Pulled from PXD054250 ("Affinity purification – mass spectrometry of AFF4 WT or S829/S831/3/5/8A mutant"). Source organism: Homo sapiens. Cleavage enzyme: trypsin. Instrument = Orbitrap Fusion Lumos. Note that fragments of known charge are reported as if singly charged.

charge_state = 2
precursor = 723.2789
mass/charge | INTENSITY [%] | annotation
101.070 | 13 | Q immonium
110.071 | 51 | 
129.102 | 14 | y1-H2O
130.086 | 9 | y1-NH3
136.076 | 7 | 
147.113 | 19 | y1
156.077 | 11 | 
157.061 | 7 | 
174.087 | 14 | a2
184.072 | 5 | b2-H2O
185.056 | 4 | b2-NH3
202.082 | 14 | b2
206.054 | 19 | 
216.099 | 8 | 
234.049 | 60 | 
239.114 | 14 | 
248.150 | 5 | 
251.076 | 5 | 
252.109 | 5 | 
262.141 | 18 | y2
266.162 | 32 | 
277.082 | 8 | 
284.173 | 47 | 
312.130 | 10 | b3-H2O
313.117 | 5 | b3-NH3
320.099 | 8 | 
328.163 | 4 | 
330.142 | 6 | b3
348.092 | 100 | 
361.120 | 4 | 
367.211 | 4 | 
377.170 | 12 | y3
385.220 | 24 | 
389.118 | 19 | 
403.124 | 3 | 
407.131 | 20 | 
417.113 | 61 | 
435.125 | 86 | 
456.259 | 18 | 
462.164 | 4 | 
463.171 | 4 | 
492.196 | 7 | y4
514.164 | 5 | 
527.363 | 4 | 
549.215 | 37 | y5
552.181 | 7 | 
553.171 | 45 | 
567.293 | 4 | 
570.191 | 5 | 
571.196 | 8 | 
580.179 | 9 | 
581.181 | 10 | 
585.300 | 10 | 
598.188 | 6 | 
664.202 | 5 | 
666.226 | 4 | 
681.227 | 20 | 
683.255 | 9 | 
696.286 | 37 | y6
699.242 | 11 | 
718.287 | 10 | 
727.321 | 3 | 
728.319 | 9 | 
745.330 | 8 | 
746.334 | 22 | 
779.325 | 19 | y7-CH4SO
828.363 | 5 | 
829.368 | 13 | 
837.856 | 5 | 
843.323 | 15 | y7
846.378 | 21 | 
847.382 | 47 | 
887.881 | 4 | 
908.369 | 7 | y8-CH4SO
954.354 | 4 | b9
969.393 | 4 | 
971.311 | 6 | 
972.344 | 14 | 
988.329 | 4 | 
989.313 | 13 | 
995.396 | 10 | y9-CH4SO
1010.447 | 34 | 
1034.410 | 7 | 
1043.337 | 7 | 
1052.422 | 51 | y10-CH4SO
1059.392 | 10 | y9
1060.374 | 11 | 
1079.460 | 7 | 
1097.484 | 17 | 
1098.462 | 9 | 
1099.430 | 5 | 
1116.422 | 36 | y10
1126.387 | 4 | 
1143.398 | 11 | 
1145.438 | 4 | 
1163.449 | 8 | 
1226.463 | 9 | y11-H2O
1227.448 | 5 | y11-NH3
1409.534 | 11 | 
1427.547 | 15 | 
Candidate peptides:
1. NSQGSEM(ox)FGDDDK (very strong)
Mods: oxidation on M7
Matched intensity: 26%
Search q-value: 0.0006
Residues whose order the peaks leave open: N1-S2, S5-E6